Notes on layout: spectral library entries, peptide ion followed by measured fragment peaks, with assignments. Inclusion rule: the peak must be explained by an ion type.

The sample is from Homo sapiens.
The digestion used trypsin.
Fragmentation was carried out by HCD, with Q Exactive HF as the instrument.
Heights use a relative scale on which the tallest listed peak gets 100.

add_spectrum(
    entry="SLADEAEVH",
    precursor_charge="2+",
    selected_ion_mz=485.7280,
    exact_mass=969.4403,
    peak_list=[(110.072,34,"imm. H"),(156.077,35,"y1"),(173.129,100,"a2"),(185.129,6,"int. LA"),(201.123,31,"b2"),(255.145,15,"y2"),(316.113,9,"int. ADE"),(387.151,4,"int. ADEA"),(445.157,4,"int. DEAE"),(455.226,4,"y4"),(584.268,5,"y5"),(699.296,5,"y6"),(770.331,11,"y7")]
)
Probability correct: 99%